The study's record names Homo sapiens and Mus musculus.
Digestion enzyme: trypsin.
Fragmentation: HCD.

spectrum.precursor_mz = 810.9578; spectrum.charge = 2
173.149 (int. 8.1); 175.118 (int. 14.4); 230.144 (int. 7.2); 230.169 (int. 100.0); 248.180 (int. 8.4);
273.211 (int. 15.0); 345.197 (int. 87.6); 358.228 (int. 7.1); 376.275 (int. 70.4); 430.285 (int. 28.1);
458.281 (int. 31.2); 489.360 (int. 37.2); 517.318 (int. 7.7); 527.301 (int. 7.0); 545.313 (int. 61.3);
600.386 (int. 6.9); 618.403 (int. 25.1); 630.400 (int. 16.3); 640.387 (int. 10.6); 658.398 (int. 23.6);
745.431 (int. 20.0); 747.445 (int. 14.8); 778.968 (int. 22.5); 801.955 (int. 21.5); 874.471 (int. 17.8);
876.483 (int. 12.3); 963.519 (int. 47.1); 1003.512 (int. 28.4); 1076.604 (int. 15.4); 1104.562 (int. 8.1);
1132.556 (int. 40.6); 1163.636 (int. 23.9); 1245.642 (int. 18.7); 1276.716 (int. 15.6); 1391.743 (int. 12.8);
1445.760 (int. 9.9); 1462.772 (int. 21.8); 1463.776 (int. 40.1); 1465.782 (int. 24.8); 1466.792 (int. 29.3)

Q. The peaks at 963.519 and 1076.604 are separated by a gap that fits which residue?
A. The spacing comes out at 113.085. That corresponds to leucine or isoleucine (L/I), residue mass 113.084.

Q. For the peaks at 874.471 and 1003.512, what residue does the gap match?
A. The step is 129.041; glutamate (E) has residue mass 129.043 and matches it.

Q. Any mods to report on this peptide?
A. Yes. Modification list: a TMT 6/10/11-plex tag on the N-terminus and a TMT 6/10/11-plex tag on K10.

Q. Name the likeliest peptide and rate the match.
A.
#1 (+229.16)-DISISEEEIK(+229.16) | confident, 99%

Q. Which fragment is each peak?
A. whole tag = 230.169, b1 = 345.197, y1 = 376.275, a2 = 430.285, b2 = 458.281, y2 = 489.360, a3 = 517.318, b3-H2O = 527.301, b3 = 545.313, y3-H2O = 600.386, y3 = 618.403, a4 = 630.400, b4-H2O = 640.387, b4 = 658.398, b5 = 745.431, y4 = 747.445, p-H2O²⁺ = 801.955, b6 = 874.471, y5 = 876.483, y6 = 963.519, b7 = 1003.512, y7 = 1076.604, a8 = 1104.562, b8 = 1132.556, y8 = 1163.636, b9 = 1245.642, y9 = 1276.716

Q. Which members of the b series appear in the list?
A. b1, b2, b3, b4, b5, b6, b7, b8 and b9.